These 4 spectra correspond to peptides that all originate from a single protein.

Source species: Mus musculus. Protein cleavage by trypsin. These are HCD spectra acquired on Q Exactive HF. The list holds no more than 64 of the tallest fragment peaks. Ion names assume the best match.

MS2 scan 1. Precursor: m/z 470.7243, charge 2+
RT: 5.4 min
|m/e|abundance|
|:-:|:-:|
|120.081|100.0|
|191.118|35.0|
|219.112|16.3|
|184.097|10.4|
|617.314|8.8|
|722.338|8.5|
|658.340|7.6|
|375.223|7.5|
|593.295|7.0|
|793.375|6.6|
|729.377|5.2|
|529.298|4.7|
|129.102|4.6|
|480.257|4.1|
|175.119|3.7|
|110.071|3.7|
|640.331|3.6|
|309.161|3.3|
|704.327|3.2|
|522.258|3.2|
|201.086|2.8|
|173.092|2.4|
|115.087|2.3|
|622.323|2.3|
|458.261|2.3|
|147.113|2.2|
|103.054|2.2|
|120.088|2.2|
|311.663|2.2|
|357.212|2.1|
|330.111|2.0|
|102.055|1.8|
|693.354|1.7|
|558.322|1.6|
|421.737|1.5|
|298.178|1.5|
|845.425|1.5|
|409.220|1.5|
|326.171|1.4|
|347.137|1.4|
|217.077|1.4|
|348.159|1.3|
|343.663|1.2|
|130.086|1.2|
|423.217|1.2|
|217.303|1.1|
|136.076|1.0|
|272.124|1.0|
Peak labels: {"147.113": "y1", "375.223": "y2", "522.258": "y3", "593.295": "y4", "722.338": "y5", "793.375": "y6", "219.112": "b2", "348.159": "b3", "129.102": "y1-H2O", "130.086": "y1-NH3", "357.212": "y2-H2O", "458.261": "y3-CH4SO", "529.298": "y4-CH4SO", "658.340": "y5-CH4SO", "704.327": "y5-H2O", "729.377": "y6-CH4SO", "191.118": "a2", "173.092": "AE-CO internal", "201.086": "AE internal", "272.124": "AEA internal", "102.055": "imm. E", "120.081": "imm. F"}
Proposed sequence: FAEAM[+15.9949]K[+100.0160]K
Estimated confidence: high

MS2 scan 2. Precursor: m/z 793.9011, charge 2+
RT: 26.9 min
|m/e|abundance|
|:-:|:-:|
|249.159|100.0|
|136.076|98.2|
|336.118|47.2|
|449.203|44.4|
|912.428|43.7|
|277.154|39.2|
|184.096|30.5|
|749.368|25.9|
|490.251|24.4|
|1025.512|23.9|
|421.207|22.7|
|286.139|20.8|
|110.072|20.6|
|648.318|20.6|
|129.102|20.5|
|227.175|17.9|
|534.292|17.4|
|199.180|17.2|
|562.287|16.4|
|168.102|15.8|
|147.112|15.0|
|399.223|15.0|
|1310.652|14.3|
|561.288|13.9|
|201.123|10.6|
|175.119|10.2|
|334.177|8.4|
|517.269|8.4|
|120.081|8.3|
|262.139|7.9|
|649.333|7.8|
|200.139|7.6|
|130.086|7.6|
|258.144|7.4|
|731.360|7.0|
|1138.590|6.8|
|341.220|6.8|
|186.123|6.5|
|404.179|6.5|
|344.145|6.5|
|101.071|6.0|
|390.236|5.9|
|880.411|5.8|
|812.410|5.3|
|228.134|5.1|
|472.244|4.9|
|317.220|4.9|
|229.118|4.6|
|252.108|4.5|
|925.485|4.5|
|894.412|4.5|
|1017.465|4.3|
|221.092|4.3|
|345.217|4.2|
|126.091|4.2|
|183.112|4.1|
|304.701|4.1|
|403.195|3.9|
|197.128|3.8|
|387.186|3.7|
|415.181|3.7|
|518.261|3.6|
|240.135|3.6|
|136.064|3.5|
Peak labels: {"147.112": "y1", "262.139": "y2", "490.251": "y3", "561.288": "y4", "648.318": "y5", "749.368": "y6", "912.428": "y7", "1025.512": "y8", "1138.590": "y9", "1310.652": "y11", "277.154": "b2", "334.177": "b3", "449.203": "b4", "562.287": "b5", "129.102": "y1-H2O", "130.086": "y1-NH3", "472.244": "y3-H2O", "731.360": "y6-H2O", "894.412": "y7-H2O", "249.159": "a2", "421.207": "a4", "534.292": "a5", "199.180": "II-CO internal", "201.123": "DI-CO internal", "221.092": "YG internal", "227.175": "II internal", "229.118": "DI internal", "286.139": "GDI internal", "336.118": "YGD internal", "344.145": "K[+100.0160]D internal", "387.186": "SAK[+100.0160] internal", "390.236": "IIY internal", "399.223": "GDII internal", "415.181": "AK[+100.0160]D internal", "136.076": "imm. Y"}
Proposed sequence: IYGDIIYTSAK[+100.0160]DK
Estimated confidence: high

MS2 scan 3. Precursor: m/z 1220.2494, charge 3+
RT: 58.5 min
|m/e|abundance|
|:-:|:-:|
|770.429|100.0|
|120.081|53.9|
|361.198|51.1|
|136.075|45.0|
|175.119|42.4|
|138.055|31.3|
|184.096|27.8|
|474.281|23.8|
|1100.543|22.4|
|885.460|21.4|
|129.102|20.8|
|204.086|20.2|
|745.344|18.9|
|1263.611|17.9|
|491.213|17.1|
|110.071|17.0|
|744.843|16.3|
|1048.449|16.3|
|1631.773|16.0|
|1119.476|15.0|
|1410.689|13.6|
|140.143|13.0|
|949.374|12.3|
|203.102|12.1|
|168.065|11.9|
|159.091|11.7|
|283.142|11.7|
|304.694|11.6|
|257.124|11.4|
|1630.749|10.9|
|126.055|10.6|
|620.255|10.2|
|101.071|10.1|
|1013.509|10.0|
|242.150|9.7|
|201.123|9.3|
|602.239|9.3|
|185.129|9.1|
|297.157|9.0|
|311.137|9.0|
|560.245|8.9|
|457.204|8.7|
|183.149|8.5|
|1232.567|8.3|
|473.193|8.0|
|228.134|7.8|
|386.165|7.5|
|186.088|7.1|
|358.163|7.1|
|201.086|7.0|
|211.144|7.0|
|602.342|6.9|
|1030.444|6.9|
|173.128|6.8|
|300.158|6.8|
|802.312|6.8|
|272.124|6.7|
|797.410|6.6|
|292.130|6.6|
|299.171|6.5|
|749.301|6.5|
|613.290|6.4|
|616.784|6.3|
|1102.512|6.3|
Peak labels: {"175.119": "y1", "361.198": "y2", "474.281": "y3", "602.342": "y4", "770.429": "y6", "885.460": "y7", "1013.509": "y8", "1100.543": "y9", "1263.611": "y10", "1410.689": "y11", "1630.749": "y13", "491.213": "b3", "620.255": "b4", "749.301": "b5", "949.374": "b7", "1048.449": "b8", "1119.476": "b9", "560.245": "b9^2", "1232.567": "b10", "616.784": "b10^2", "744.843": "b13^2", "602.239": "b4-H2O", "1030.444": "b8-H2O", "185.129": "AI internal", "186.088": "AN internal", "201.086": "EA internal", "242.150": "QI internal", "257.124": "ANA internal", "272.124": "AAE internal", "283.142": "YF-CO internal", "292.130": "AGY internal", "297.157": "PAQ internal", "299.171": "IAN internal", "311.137": "YF internal", "358.163": "K[+100.0160]E internal", "386.165": "NAAE internal", "101.071": "imm. Q", "120.081": "imm. F", "136.075": "imm. Y", "159.091": "imm. W", "745.344": "b13^2 13C"}
Proposed sequence: FDK[+100.0160]EEEAVAIANAAEVGLAGYFYSQDPAQIWR
Estimated confidence: high

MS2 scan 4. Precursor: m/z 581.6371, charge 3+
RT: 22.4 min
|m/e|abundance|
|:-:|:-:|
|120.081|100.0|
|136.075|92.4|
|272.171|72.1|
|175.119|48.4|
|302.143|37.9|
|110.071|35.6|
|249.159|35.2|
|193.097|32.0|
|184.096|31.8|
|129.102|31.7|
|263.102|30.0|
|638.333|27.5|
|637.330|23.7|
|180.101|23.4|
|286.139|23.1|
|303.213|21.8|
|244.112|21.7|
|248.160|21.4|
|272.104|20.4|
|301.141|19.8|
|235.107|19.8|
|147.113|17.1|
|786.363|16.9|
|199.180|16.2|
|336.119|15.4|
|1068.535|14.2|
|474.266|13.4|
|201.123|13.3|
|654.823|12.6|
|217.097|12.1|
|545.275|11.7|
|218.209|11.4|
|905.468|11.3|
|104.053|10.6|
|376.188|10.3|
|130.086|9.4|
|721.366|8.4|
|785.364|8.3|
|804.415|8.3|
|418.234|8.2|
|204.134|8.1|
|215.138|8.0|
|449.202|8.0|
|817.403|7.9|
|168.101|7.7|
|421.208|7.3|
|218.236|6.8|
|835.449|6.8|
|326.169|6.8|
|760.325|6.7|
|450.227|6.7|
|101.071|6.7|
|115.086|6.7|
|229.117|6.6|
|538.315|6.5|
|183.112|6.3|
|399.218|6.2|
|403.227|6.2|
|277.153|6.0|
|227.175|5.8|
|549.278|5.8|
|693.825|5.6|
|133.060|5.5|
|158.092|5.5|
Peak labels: {"175.119": "y1", "303.213": "y2", "418.234": "y3", "804.415": "y6", "905.468": "y7", "1068.535": "y8", "277.153": "b2", "449.202": "b4", "158.092": "y1-NH3", "654.823": "b11-NH3^2", "249.159": "a2", "421.208": "a4", "286.139": "GDI internal", "336.119": "YGD internal", "136.075": "imm. Y"}
Proposed sequence: IYGDIIYTSAK[+100.0160]DKR
Estimated confidence: high

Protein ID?
Succinate-semialdehyde dehydrogenase, mitochondrial (Aldh5a1, Q8BWF0).

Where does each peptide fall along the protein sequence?
IYGDIIYTSAKDK (162-174), IYGDIIYTSAKDKR (162-175), FAEAMKK (348-354), FDKEEEAVAIANAAEVGLAGYFYSQDPAQIWR (437-468).

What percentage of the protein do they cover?
53 out of 523 residues (10%).